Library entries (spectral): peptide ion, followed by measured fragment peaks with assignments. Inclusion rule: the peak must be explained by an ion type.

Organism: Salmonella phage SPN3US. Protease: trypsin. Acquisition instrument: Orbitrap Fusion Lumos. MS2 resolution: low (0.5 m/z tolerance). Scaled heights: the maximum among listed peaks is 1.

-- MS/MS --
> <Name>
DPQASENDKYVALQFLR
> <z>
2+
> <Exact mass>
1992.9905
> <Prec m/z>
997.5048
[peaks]
120.1 [0.676] (immonium F)
175.2 [0.514] (y1)
185.1 [0.427] (a2)
213.1 [0.270] (b2)
323.2 [0.289] (b3-H2O)
341.1 [0.591] (b3)
412.2 [0.500] (b4)
435.3 [0.261] (y3)
499.3 [0.246] (b5)
563.3 [0.253] (y4)
676.4 [0.235] (y5)
747.4 [0.440] (y6)
846.4 [0.586] (y7)
847.4 [0.296] (y7 M+1)
940.3 [1.000] (y16++)
1009.4 [0.597] (y8)
1137.5 [0.335] (y9)
Reliability: 99%

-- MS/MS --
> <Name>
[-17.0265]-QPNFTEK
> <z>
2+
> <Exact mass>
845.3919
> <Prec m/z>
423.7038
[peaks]
120.1 [0.665] (immonium F)
129.2 [0.446] (y1-H2O)
147.2 [0.807] (y1)
181.2 [0.628] (a2)
191.2 [0.457] (b2-H2O)
209.1 [0.750] (b2)
258.2 [0.521] (y2-H2O)
276.2 [0.339] (y2)
323.1 [1.000] (b3)
377.2 [0.838] (y3)
470.2 [0.102] (b4)
506.3 [0.148] (y4-H2O)
524.3 [0.271] (y4)
621.3 [0.214] (y5-NH3)
638.3 [0.242] (y5)
Reliability: 99%

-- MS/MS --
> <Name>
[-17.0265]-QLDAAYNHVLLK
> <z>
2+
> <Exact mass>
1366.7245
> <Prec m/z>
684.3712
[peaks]
110.1 [0.189] (immonium H)
129.1 [0.348] (y1-H2O)
136.1 [0.289] (immonium Y)
147.1 [0.681] (y1)
197.1 [0.443] (a2)
207.2 [0.114] (b2-H2O)
225.2 [0.385] (b2)
242.2 [0.085] (y2-H2O)
260.2 [0.489] (y2)
312.2 [0.104] (a3)
340.1 [1.000] (b3)
355.2 [0.091] (y3-H2O)
373.2 [0.246] (y3)
383.1 [0.463] (a4)
411.1 [0.909] (b4)
412.3 [0.098] (b4 M+1)
472.4 [0.174] (y4)
479.3 [0.201] (y8++)
482.2 [0.454] (b5)
514.9 [0.217] (y9++)
609.3 [0.292] (y5)
627.3 [0.178] (b6-H2O)
723.5 [0.415] (y6)
886.4 [0.526] (y7)
896.4 [0.314] (b8)
897.6 [0.088] (b8 M+1)
957.5 [0.336] (y8)
995.3 [0.211] (b9)
996.3 [0.091] (b9 M+1)
1028.5 [0.107] (y9)
1108.4 [0.234] (b10)
Reliability: 99%

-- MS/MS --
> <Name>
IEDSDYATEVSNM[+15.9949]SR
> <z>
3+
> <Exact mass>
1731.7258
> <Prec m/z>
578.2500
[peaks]
136.1 [0.539] (immonium Y)
157.2 [0.777] (y1-H2O)
175.2 [0.226] (y1)
215.3 [0.605] (a2)
243.2 [0.503] (b2)
244.2 [0.695] (y2-H2O)
262.2 [0.175] (y2)
409.3 [0.113] (y3)
439.3 [0.136] (b8-H2O++)
523.3 [0.230] (y4)
560.3 [0.377] (b5)
610.3 [1.000] (y5)
611.3 [0.166] (y5 M+1)
709.4 [0.563] (y6)
710.4 [0.139] (y6 M+1)
723.3 [0.142] (b6)
838.4 [0.232] (y7)
939.5 [0.146] (y8)
Reliability: 99%